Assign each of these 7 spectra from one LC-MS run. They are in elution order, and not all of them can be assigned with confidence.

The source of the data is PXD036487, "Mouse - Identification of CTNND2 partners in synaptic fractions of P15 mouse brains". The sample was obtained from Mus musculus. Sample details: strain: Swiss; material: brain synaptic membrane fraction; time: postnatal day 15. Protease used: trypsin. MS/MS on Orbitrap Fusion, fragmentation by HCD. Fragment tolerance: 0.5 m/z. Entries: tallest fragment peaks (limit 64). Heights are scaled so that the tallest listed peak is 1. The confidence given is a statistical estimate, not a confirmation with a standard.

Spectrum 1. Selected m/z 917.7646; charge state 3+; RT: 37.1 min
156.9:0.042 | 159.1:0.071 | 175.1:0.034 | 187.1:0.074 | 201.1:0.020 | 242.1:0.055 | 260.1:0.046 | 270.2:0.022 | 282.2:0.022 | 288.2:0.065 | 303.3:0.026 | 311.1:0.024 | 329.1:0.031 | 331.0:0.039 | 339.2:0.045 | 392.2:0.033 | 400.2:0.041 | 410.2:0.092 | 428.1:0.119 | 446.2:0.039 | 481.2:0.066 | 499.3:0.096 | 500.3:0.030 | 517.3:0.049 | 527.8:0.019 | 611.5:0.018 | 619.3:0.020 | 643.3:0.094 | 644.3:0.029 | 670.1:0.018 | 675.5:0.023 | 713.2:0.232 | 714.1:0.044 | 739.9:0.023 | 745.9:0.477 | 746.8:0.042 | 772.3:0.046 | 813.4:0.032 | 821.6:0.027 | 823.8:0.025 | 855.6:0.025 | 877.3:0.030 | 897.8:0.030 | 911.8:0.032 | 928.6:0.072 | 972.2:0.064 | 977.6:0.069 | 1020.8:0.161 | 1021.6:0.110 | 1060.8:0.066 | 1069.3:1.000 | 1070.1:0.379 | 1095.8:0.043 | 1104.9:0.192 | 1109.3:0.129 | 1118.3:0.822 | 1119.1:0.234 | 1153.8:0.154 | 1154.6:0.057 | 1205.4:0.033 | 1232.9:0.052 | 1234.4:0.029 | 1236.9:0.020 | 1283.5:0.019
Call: SVTSAAPPSPATTHQHS[+79.9663]LEEPSNGIR [more likely than not, 65%] or SVTSAAPPSPATT[+79.9663]HQHSLEEPSNGIR [less likely, 10%] or SVTSAAPPSPAT[+79.9663]THQHSLEEPSNGIR [less likely, 10%]
Organism: Mus musculus
Fragment annotation, taking the likeliest candidate: y1 +R 175.1 | y6 643.3 | y7 +E 772.3 | y17^2+ 977.6 | y20^2+ +PPS 1118.3 | y20^3+ 745.9 | y21^2+ +A 1153.8 | b2 +SV 187.1 | b5 +TSA 446.2 | b6 +A 517.3 | y17-H3PO4^2+ 928.6 | y18-H3PO4^2+ 972.2 | y20-H2O^2+ 1109.3 | y21-H3PO4^2+ 1104.9 | y24-H3PO4^2+ 1234.4 | b5-H2O 428.1 | b6-H2O 499.3 | a2 159.1 | a3 260.1 | y20-H3PO4^3+ or y19^3+ 713.2 | y18^2+ or y19-H3PO4^2+ 1020.8 | y19^2+ or y20-H3PO4^2+ 1069.3 | b6-H2O iso1 500.3 | y6 iso1 644.3

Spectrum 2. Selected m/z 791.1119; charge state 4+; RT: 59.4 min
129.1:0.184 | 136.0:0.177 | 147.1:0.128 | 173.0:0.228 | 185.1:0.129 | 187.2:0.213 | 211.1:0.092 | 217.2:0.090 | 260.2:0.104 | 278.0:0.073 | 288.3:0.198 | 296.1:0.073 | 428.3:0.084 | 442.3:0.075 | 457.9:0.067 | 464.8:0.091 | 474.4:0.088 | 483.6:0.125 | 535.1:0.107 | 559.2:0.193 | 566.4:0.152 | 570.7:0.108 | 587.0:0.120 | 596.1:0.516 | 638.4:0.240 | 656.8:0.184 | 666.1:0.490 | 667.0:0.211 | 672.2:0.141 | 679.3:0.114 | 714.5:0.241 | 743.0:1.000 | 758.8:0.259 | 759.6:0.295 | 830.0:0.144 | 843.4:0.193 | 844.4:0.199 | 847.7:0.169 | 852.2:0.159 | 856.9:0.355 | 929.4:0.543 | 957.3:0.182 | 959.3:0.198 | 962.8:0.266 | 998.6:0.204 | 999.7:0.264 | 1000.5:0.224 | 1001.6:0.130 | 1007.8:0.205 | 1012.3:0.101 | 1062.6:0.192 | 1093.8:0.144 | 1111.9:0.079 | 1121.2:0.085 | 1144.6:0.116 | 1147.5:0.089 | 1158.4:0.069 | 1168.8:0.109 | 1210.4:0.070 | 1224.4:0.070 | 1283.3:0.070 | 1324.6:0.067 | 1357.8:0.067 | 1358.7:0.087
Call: ARGDAGADEAVPRHDSSYGTFASEFYDLR picked at isotope +1 [less likely, 30%]
Fragment annotation: y2 +LR 288.3 | y4 +YD 566.4 | y7 +SEF 929.4 | y8 +A 1000.5 | y9 +F 1147.5 | b8 714.5 | b9 +E 843.4 | b10^2+ +A 457.9 | b19^2+ 957.3 | b19^3+ 638.4 | b20^2+ +T 1007.8 | b20^3+ 672.2 | b20-H2O^2+ 998.6 | imm. Y 136.0 | y8 iso1 1001.6

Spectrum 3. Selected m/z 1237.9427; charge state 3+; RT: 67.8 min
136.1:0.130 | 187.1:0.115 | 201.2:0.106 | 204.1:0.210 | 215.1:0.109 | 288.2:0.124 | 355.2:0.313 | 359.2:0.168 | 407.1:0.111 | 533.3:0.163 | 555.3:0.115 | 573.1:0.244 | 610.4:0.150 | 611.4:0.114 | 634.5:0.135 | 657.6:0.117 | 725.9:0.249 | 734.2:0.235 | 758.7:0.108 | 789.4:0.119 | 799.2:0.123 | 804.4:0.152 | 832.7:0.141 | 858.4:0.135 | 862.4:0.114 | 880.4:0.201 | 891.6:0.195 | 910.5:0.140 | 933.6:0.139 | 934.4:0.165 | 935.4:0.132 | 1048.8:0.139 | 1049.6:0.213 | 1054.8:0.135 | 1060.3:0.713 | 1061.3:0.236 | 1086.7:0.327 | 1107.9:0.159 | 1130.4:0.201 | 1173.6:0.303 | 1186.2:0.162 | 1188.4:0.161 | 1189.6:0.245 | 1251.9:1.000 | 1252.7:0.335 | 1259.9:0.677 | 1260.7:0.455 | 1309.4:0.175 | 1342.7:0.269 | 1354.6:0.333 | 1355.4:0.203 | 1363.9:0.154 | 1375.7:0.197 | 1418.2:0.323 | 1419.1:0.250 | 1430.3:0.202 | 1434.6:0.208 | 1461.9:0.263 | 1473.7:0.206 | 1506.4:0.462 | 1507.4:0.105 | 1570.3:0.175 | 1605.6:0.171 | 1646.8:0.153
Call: DVSAEAESSSM[+15.9949]VPVTTEEAKPVPMPAHIAVTPSTTK picked at isotope +1 [about even, 40%] or DVSAEAESSSMVPVTTEEAKPVPM[+15.9949]PAHIAVTPSTTK picked at isotope +1 [about even, 40%]
Organism: Mus musculus
Fragment annotation, taking the likeliest candidate: y5 533.3 | y6 +T 634.5 | y8 +AV 804.4 | y10 +HI 1054.8 | y14^2+ 725.9 | y16 +PV 1646.8 | y24^2+ 1251.9 | y27^2+ +SM[+15.9949]V 1418.2 | y28^2+ +S 1461.9 | y30^2+ +ES 1570.3 | y31^2+ +A 1605.6 | b2 +DV 215.1 | b6 573.1 | b8 +ES 789.4 | b15 1506.4 | b18^2+ +TEE 933.6 | b31^3+ 1060.3 | b4-H2O 355.2 | b6-H2O 555.3 | b9-H2O 858.4 | a2 or b4^2+ 187.1 | b15 iso1 1507.4

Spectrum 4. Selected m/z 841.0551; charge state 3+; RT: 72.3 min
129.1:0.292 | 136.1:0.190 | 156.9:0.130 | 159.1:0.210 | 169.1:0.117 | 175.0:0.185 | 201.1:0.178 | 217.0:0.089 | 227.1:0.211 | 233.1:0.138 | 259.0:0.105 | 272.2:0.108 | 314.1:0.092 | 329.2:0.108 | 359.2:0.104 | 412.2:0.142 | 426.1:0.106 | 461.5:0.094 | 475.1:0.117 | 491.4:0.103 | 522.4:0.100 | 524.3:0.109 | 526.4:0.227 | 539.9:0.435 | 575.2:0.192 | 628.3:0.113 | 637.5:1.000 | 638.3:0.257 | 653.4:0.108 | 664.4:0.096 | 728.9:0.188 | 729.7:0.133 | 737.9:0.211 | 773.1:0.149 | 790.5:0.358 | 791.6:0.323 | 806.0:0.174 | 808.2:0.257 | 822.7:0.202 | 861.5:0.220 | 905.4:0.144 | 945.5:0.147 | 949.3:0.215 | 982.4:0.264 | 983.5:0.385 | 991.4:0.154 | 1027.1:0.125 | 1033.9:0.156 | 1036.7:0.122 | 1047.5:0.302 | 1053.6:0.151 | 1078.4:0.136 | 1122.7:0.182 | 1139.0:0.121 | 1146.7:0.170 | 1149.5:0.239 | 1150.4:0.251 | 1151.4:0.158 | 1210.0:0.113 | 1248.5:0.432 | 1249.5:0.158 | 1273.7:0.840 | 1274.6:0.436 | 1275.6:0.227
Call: DRAS[+79.9663]PAAAEEAVPEWASCLKSPR [highly likely, 90%]
PTMs: phosphorylation on S4
Calculated mass: 2520.1468 Da
Intensity explained: 49%
Organism: Mus musculus
Order taken from the database: D1-E9, P13-E14, S17-K20, S21-P22
Fragment annotation: y1 +R 175.0 | y3 +SP 359.2 | y7 790.5 | y8 +A 861.5 | y9 +W 1047.5 | y9^2+ 524.3 | y11 +PE 1273.7 | y11^2+ 637.5 | b9 949.3 | b10 +E 1078.4 | b10^2+ 539.9 | b11 +A 1149.5 | b11^2+ 575.2 | b12 +V 1248.5 | b14^2+ +PE 737.9 | b4-H3PO4 412.2 | b11-H3PO4^2+ 526.4 | b13-H2O^2+ 664.4 | b14-H2O^2+ 728.9 | y2 or b2 272.2 | imm. W 159.1 | b12 iso1 1249.5 | y11 iso1 1274.6

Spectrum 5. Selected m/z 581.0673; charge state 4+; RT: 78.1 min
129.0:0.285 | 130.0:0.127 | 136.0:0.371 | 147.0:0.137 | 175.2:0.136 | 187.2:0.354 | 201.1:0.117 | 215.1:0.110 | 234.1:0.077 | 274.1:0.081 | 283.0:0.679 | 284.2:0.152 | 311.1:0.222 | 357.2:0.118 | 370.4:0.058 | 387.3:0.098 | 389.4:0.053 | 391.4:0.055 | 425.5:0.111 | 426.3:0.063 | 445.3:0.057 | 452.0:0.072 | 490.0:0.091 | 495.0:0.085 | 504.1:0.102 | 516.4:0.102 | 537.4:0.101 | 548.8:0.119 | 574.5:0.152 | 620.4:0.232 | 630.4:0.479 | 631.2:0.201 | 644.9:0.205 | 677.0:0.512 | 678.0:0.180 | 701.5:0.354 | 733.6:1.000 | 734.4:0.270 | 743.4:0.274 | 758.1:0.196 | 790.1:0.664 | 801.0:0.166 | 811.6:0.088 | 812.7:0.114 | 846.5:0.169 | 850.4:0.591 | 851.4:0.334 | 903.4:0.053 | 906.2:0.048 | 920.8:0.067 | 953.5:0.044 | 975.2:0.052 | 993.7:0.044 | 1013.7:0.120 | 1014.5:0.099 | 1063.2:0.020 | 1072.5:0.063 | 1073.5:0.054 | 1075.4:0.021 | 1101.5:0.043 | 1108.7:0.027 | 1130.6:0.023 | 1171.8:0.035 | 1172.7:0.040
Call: GM[+15.9949]NRDDRIHGALLILNELVR [highly likely, 90%]
PTMs: oxidation on M2
Calculated mass: 2320.2434 Da
Intensity explained: 38%
Order taken from the database: G1-A11
Fragment annotation: y1 +R 175.2 | y2 +V 274.1 | y3 +L 387.3 | y4 +E 516.4 | y5 +N 630.4 | y6 +L 743.4 | b11^2+ 620.4 | b12^2+ +L 677.0 | b13^2+ +L 733.6 | b14^2+ +I 790.1 | b15^2+ +L 846.5 | b16^2+ +N 903.4 | y3-NH3 370.4 | b2-H2O 187.2

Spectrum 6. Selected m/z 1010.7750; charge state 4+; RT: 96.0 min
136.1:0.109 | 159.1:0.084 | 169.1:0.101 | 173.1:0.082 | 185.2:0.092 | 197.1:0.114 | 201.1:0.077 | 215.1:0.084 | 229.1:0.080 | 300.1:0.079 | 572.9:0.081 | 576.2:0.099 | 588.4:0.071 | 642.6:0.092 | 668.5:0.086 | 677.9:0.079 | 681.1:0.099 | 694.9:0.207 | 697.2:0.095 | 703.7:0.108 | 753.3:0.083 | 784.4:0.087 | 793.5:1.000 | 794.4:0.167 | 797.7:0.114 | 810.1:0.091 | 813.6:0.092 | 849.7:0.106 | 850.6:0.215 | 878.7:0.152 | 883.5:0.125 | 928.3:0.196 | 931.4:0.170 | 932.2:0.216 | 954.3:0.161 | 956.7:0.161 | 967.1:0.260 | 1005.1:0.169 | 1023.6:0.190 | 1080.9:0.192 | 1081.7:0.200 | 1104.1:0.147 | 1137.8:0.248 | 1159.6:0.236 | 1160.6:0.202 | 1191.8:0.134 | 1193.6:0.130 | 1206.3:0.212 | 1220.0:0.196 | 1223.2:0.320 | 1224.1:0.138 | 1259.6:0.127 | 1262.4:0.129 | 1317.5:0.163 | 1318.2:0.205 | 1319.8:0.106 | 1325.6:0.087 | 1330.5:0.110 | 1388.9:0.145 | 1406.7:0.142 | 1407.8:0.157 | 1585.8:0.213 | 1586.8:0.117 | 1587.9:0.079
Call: LSSGPSGRPAPLAAGSPVYLDLAYLPGGGAGHLDQNFFLR picked at isotope +1 [highly likely, 90%]
PTMs: none
Calculated mass: 4038.0752 Da
Intensity explained: 35%
Organism: Mus musculus
Order taken from the database: L1-S2, S3-A13, A14-G15, P17-Y19, L20-D21, A23-L25, P26-R40
Fragment annotation: y15 1585.8 | y15^2+ 793.5 | y18^2+ +AYL 967.1 | y19^2+ +L 1023.6 | y21^2+ +LD 1137.8 | y24^3+ +PVY 878.7 | b2 +LS 201.1 | b13 1191.8 | b15 +AG 1319.8 | b16 +S 1406.7 | b19^2+ +PVY 883.5 | a2 or b4^2+ 173.1 | b23-H2O^2+ or y20^2+ 1080.9 | y24^2+ or y11 1317.5 | imm. Y 136.1 | b16 iso1 1407.8 | y15 iso1 1586.8

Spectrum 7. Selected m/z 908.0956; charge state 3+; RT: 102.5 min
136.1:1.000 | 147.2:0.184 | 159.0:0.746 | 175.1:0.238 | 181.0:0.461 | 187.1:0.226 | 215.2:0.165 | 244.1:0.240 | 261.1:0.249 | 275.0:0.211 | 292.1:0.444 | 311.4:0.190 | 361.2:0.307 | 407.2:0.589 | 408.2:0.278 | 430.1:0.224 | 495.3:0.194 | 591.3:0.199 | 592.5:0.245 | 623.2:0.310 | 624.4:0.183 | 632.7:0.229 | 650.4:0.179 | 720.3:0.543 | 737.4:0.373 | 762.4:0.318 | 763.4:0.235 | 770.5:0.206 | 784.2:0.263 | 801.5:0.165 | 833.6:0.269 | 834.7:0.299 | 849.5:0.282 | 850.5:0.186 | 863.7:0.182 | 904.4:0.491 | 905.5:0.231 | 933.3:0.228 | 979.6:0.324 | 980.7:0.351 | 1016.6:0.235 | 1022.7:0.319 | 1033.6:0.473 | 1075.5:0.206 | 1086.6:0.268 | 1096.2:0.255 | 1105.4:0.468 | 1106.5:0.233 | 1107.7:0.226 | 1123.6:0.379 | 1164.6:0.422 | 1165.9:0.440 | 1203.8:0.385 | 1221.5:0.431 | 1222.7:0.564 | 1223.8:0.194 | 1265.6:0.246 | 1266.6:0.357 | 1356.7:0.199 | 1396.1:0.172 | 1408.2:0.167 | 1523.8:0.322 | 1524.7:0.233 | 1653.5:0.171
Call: SFRVASNPYTWFTMEALEETWR picked at isotope +1 [almost certain, 99%]
PTMs: none
Calculated mass: 2720.2693 Da
Intensity explained: 38%
Organism: Mus musculus
Order taken from the database: S1-R3, V4-N7, W11-F12, E19-T20
Fragment annotation: y1 +R 175.1 | y2 +W 361.2 | y4 +ET 591.3 | y5 +E 720.3 | y6 +L 833.6 | y7 +A 904.4 | y8 +E 1033.6 | y9 +M 1164.6 | y10 +T 1265.6 | y15^2+ 980.7 | y19^2+ 1165.9 | b7 762.4 | b8^2+ +P 430.1 | b9 +Y 1022.7 | b10 +T 1123.6 | b13-H2O^2+ 770.5 | imm. Y 136.1 | imm. W 159.0 | y7 iso1 905.5